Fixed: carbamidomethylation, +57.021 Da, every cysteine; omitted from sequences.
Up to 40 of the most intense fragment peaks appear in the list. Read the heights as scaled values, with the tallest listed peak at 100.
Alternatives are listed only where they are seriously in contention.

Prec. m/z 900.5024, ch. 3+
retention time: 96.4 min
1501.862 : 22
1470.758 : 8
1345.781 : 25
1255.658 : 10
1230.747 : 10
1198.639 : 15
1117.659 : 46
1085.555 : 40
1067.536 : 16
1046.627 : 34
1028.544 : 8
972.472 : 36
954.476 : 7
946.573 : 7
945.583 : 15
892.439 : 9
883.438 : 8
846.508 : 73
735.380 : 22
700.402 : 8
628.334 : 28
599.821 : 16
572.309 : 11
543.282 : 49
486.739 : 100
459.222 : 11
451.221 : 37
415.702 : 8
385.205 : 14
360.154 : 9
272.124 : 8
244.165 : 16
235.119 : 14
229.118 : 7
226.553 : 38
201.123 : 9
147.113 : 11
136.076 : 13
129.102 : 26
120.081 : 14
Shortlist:
1. HPMHVVEAALIGVDIATVPFDVLKK (99%)
Mods: none
Backbone bonds with an ion: 14 of 24
Protein's organism: Fervidobacterium pennivorans
Order taken from the database: H1-P2, M3-E7, P19-K24
Annotation:
1501.862 : 22 <y14>
1470.758 : 8 <n/a>
1345.781 : 25 <y12>
1255.658 : 10 <b12>
1230.747 : 10 <y11>
1198.639 : 15 <b11>
1117.659 : 46 <y10>
1085.555 : 40 <b10>
1067.536 : 16 <b10-H2O>
1046.627 : 34 <y9>
1028.544 : 8 <n/a>
972.472 : 36 <b9>
954.476 : 7 <n/a>
946.573 : 7 <n/a>
945.583 : 15 <y8>
892.439 : 9 <n/a>
883.438 : 8 <n/a>
846.508 : 73 <y7>
735.380 : 22 <b14(2+)>
700.402 : 8 <internal PFDVLK>
628.334 : 28 <b12(2+)>
599.821 : 16 <b11(2+)>
572.309 : 11 <internal PFDVL>
543.282 : 49 <b10(2+)>
486.739 : 100 <b9(2+)>
459.222 : 11 <internal VPFD>
451.221 : 37 <b8(2+)>
415.702 : 8 <b7(2+)>
385.205 : 14 <internal EAAL>
360.154 : 9 <internal PFD>
272.124 : 8 <internal EAA>
244.165 : 16 <n/a>
235.119 : 14 <b2>
229.118 : 7 <internal VE>
226.553 : 38 <n/a>
201.123 : 9 <internal TV>
147.113 : 11 <y1>
136.076 : 13 <n/a>
129.102 : 26 <y1-H2O>
120.081 : 14 <imm F>

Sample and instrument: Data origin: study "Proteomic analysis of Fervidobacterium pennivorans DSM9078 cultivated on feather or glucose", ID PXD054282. Taxon: Fervidobacterium pennivorans DSM 9078. Conditions of this sample: strain: DSM 9078; genome: CP003260. Enzyme used for proteolysis: trypsin. Recorded on Orbitrap Exploris 480.